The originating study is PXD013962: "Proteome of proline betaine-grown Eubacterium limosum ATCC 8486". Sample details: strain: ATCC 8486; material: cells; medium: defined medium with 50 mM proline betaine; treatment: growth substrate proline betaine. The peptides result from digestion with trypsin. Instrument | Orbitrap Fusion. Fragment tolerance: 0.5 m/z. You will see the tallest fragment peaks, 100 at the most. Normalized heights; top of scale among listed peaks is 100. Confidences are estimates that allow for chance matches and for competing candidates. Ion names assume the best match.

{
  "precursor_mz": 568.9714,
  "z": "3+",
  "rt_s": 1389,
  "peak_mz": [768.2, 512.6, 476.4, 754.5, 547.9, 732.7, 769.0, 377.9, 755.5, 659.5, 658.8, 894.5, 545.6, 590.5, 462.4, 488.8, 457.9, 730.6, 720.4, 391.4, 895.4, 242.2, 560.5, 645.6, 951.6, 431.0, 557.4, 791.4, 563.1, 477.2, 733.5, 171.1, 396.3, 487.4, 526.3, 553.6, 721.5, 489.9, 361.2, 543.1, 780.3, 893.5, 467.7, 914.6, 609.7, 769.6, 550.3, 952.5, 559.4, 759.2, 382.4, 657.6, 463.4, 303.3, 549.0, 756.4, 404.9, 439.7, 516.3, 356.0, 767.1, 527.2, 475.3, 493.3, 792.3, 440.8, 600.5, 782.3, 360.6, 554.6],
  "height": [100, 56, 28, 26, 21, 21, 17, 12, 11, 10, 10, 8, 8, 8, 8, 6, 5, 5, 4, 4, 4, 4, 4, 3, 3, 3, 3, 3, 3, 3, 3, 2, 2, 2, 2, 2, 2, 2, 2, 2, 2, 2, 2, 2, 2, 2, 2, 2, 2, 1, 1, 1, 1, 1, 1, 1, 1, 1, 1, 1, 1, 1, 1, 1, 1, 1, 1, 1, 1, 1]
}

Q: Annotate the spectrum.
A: {"y5": 487.4, "y8 +PGL": 754.5, "y8^2+": 377.9, "y9^2+ +C(cam)": 457.9, "y12^2+ +GHA": 590.5, "y13^2+ +H": 658.8, "y14^2+ +F": 732.7, "y15^2+ +A": 768.2, "y15^3+": 512.6, "y16^3+ +V": 545.6, "b2 +AV": 171.1, "b3 +A": 242.2, "b5 +FH": 526.3, "b7 +GH": 720.4, "b8 +A": 791.4, "b8^2+": 396.3, "b9 +C(cam)": 951.6, "b9^2+": 476.4, "b13^2+": 645.6, "b15^2+ +IG": 730.6, "b7 isotope": 721.5, "y8 isotope": 755.5, "b8 isotope": 792.3, "b9 isotope": 952.5}

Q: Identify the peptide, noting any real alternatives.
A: AVAFHGHAC(cam)PGLAIGVK
P(correct): 99%